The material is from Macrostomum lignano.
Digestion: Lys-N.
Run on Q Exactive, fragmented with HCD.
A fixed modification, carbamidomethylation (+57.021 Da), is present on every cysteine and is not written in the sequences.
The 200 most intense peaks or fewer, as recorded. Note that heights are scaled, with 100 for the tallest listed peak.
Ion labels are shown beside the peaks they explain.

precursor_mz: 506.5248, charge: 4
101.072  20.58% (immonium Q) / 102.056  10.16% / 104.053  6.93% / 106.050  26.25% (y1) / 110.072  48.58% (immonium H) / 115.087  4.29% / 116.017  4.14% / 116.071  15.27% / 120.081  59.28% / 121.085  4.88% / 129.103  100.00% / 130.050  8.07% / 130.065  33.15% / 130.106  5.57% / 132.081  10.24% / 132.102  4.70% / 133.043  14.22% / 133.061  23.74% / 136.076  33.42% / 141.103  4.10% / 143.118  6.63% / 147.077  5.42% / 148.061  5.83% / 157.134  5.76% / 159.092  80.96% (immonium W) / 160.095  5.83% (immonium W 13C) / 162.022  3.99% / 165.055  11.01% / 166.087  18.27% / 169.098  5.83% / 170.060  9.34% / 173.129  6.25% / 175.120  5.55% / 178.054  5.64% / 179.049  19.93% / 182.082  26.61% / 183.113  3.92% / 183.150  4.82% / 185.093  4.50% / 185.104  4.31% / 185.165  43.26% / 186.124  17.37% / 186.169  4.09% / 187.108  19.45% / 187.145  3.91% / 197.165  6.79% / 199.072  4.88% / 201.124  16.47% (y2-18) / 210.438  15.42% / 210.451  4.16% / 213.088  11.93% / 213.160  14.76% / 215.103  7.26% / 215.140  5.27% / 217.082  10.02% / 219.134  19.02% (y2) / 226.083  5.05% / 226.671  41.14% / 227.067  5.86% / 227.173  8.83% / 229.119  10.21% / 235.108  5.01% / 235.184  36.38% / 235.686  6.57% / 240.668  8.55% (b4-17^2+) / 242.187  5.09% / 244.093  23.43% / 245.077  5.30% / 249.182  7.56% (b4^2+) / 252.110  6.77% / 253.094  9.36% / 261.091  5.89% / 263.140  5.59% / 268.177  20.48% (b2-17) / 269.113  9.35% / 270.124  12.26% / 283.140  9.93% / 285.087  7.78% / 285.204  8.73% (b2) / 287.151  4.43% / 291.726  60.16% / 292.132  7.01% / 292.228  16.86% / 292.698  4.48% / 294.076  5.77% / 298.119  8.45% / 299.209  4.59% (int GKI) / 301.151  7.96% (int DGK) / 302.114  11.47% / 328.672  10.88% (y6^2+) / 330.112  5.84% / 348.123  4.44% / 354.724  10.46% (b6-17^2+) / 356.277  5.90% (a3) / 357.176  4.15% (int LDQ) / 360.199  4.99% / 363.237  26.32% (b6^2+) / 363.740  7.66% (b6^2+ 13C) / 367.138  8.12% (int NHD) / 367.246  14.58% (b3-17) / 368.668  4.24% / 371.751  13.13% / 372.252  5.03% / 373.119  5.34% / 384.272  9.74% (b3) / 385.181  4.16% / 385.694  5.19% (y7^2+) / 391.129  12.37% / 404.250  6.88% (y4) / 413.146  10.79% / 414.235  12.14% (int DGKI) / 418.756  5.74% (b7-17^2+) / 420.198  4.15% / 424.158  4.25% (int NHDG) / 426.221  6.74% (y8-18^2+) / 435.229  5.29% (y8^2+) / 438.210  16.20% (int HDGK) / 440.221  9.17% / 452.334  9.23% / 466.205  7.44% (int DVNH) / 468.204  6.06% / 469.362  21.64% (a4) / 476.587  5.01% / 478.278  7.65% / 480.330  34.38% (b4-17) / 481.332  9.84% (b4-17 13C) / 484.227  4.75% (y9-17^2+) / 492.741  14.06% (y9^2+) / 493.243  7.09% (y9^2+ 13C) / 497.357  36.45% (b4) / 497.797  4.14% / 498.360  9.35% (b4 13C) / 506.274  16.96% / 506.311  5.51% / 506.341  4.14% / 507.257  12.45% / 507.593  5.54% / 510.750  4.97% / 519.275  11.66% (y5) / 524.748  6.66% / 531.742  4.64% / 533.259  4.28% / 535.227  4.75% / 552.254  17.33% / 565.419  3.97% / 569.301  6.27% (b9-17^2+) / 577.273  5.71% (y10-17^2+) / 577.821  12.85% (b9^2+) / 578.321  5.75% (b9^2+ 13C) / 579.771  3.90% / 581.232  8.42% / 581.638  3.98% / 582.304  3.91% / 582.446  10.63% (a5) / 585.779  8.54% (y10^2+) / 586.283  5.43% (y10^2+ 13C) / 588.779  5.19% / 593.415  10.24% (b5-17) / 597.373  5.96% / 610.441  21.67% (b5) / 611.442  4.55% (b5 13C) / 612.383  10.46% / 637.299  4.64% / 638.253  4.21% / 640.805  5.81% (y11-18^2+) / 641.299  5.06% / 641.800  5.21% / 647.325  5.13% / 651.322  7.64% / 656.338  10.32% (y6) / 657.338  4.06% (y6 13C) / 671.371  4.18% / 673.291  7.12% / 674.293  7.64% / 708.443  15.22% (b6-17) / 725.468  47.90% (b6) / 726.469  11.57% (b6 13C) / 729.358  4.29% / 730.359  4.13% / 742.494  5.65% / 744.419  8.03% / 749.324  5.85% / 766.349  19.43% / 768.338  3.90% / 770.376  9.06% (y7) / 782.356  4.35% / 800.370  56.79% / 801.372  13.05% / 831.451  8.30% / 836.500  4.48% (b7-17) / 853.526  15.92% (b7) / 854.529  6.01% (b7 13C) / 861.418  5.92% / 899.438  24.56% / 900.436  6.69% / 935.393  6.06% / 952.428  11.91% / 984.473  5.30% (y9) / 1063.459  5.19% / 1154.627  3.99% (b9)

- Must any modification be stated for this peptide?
  Nope.

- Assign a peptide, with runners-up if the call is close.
  KRVILDQWDVNHDGKIS
ID confidence: 99%

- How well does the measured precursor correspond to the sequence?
  The error is +2.7 ppm relative to the theoretical m/z of 506.5234.